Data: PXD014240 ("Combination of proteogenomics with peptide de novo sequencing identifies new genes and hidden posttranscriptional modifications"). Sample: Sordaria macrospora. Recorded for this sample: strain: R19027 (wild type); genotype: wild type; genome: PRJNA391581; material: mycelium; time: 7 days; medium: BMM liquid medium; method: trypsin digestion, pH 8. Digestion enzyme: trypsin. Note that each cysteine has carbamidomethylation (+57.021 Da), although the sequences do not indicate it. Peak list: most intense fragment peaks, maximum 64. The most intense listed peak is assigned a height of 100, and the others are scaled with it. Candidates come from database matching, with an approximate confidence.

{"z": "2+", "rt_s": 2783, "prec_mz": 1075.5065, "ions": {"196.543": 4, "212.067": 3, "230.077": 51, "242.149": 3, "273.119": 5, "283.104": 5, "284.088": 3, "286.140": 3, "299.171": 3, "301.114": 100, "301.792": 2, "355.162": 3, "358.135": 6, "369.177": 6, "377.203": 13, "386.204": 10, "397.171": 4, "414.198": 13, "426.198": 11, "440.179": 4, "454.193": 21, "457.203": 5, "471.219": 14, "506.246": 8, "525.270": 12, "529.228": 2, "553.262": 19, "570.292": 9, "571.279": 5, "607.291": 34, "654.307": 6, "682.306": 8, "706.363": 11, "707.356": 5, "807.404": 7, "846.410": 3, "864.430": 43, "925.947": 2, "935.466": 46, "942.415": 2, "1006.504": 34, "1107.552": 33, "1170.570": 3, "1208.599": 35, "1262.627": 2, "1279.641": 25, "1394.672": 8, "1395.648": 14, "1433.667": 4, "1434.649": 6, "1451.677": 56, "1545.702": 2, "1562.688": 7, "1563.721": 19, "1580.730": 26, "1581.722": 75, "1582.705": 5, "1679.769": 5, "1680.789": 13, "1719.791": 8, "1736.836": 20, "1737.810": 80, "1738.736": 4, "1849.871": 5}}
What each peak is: y3 (377.203); y4 (506.246); y5 (607.291); y6 (706.363); y7 (807.404); y8 (864.430); y9 (935.466); y10 (1006.504); y11 (1107.552); y12 (1208.599); y13 (1279.641); y14 (1394.672); y15 (1451.677); y16 (1580.730); b2 (230.077); b3 (301.114); b4 (414.198); b5 (471.219); b6 (570.292); b10 (942.415); y8-H2O (846.410); y15-H2O (1433.667); y15-NH3 (1434.649); y18-NH3 (1719.791); b2-H2O (212.067); b3-H2O (283.104); b3-NH3 (284.088); b4-NH3 (397.171); b5-NH3 (454.193); b6-NH3 (553.262); b7-NH3 (682.306); a3 (273.119); a4 (386.204); int AIG (242.149); int GVE (286.140); int NAI (299.171)
Matches:
1) DNAIGVEGDATTAAGTVTETEK (prob. 0.98)
Formula: C87H144N24O39 | Calculated mass: 2149.0023 Da | Error: -1.8 ppm | Share of listed intensity explained: 68% | Bond coverage: 18 of 21 | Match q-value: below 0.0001 | Source protein: PPM-type phosphatase domain-containing protein (SMACR_12795, A0A8S8ZX56) | Residues: 512-533 | Observed mass: 2148.998 Da | Order not shown by the fragments: D1-N2, T20-K22